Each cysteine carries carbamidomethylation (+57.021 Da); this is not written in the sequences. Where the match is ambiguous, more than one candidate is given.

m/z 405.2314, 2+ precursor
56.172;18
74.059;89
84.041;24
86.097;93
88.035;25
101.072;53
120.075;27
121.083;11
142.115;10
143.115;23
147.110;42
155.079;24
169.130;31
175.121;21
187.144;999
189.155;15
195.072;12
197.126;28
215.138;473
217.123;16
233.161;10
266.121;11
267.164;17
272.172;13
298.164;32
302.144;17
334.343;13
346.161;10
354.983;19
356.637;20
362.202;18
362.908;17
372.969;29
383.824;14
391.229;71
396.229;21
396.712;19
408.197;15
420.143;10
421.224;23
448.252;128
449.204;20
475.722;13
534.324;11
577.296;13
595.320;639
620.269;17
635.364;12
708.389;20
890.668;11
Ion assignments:
147.110  y1 +K
391.229  y3 +PF
448.252  y4 +G
595.320  y5 +F
298.164  y5^2
708.389  y6 +L
215.138  b2 +TL
362.202  b3 +F
197.126  b2-18
74.059  a1
187.144  a2
396.229  precursor-18^2
396.712  precursor-17^2
155.079  int GP
86.097  imm. L/I
Leading candidate: TLFGPFK (0.90)
PTMs: none
Monoisotopic mass: 808.4483 Da
Mass error: -0.1 ppm
Bond coverage: 5 of 6
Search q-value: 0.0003
Protein match: NADH dehydrogenase, subunit M (Ubiquinone) (nuoM, I3R393)
Protein positions: 450-456
Residues the ladder does not order: P5-F6

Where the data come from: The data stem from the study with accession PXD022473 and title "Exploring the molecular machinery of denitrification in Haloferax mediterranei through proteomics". Sample species: Haloferax mediterranei ATCC 33500. Recorded for this sample: strain: R-4 (ATCC 33500); material: membrane fraction (detergent micelles); genotype: wild type; treatment: anaerobic with 50 mM nitrate (denitrifying); time: 6 days anaerobic incubation; medium: 20% salt water with 0.5% yeast extract; extract: Triton X-100 solubilised membrane proteins; method: reversed-phase peptide LC, positive ESI QTOF, Auto MS/MS. Proteolytic enzyme: trypsin. Fragment ions were generated by CID.